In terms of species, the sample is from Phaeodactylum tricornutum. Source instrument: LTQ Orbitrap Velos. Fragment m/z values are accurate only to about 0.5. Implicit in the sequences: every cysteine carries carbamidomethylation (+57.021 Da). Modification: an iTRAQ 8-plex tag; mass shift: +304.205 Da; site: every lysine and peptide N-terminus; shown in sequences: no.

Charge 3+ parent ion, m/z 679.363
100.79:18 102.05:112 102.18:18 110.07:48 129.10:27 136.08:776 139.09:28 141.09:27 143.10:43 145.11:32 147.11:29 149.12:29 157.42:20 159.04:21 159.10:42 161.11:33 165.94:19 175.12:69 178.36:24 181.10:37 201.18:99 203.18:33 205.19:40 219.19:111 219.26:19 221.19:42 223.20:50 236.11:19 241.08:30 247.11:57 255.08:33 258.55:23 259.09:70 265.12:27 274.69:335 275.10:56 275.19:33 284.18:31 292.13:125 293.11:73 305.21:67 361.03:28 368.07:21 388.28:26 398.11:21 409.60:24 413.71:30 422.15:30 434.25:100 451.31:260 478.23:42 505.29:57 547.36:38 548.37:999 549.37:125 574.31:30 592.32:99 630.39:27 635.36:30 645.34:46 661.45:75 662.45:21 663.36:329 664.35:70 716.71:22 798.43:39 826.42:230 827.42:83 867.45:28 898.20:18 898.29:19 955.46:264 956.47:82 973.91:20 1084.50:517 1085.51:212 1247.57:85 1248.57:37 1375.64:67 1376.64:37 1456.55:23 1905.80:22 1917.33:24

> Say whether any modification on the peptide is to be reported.
Yes. To report: phosphorylation on S5.

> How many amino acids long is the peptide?
Residues: 11.

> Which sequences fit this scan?
CDVPS[Phospho]KIPYLR
Confidence: near certain
Close rivals: none in contention

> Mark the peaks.
548.37 y4, 136.08 Y immonium, 274.69 y4^2, 451.31 y3, 826.42 b9-H3PO4^2, 549.37 y4+i, 434.25 y3-NH3, 175.12 y1, 1375.64 b6, 547.36 y6^2, 1376.64 b6+i, 630.39 y8-H3PO4^2

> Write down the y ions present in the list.
y1, y3, y4 and y6.

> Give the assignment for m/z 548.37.
mz=548.37; ion=y4; description=the last 4 residues (PYLR), charge 1+

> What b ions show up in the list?
b6.